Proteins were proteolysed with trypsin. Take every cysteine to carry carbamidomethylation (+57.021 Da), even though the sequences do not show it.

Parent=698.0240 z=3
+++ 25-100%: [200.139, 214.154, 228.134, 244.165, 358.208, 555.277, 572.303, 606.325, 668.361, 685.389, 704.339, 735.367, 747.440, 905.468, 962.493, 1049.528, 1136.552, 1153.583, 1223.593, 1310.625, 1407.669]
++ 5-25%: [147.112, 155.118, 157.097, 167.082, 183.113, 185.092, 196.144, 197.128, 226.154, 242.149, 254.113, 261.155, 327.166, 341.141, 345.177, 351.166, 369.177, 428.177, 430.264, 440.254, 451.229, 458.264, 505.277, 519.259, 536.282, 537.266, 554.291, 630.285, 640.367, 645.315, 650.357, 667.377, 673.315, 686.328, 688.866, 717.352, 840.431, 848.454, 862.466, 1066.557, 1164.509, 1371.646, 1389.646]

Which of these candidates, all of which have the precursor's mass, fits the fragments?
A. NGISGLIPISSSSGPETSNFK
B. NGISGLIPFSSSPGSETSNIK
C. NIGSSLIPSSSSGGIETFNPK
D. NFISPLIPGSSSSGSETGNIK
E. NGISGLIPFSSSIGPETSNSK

Choice C, NIGSSLIPSSSSGGIETFNPK. The matched b and y ions number 1 for A, 1 for B, 18 for C, 1 for D and 1 for E.

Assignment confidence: confident, 99%
Fragment ions: 147.112 -> y1 | 244.165 -> y2 | 358.208 -> y3 | 505.277 -> y4 | 606.325 -> y5 | 735.367 -> y6 | 848.454 -> y7 | 905.468 -> y8 | 962.493 -> y9 | 1049.528 -> y10 | 1136.552 -> y11 | 1223.593 -> y12 | 1310.625 -> y13 | 1407.669 -> y14 | 704.339 -> y14(2+) | 228.134 -> b2 | 572.303 -> b6 | 685.389 -> b7 | 226.154 -> y2-H2O | 717.352 -> y6-H2O | 1389.646 -> y14-H2O | 554.291 -> b6-H2O | 555.277 -> b6-NH3 | 667.377 -> b7-H2O | 668.361 -> b7-NH3 | 200.139 -> a2 | 157.097 -> PS-CO internal | 167.082 -> PS-H2O internal | 185.092 -> PS internal | 345.177 -> IGSS internal